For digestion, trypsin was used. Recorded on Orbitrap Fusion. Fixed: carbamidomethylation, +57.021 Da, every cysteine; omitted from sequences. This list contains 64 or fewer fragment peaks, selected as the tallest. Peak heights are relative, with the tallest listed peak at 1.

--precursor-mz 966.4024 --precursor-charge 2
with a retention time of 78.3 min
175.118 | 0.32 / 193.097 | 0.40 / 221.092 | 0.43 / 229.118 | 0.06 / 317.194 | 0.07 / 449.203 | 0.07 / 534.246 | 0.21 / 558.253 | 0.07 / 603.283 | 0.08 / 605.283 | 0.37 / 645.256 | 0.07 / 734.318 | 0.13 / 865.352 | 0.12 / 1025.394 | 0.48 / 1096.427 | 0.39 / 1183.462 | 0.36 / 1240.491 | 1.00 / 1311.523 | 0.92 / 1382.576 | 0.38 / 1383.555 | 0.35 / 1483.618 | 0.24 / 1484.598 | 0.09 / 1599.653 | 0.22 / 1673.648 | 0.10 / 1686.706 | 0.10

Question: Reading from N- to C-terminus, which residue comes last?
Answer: R, that is, arginine.

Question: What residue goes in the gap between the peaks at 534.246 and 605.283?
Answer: Gap 71.037: alanine (A), residue mass 71.037.

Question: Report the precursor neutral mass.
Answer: 1930.790 Da; that is (m/z − 1.00728) times 2.

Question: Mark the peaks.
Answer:
175.118 → y1
317.194 → y3
534.246 → y5
605.283 → y6
734.318 → y7
865.352 → y8
1025.394 → y9
1096.427 → y10
1183.462 → y11
1240.491 → y12
1311.523 → y13
1382.576 → y14
1483.618 → y15
221.092 → b2
449.203 → b4
603.283 → b6-H2O
193.097 → a2
229.118 → int. LD

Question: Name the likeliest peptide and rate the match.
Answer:
1) GYLDTAAGSACMEAGCAAR: high

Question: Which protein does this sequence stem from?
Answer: 4Fe-4S ferredoxin-type domain-containing protein (SPO0524, Q5LW19, Ruegeria pomeroyi), residues 167 to 185.

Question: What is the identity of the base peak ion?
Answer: m/z 1240.491 is assigned as y12, that is, the last 12 residues (GSACMEAGCAAR), charge 1+.

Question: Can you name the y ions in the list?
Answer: y1, y3, y5, y6, y7, y8, y9, y10, y11, y12, y13, y14 and y15.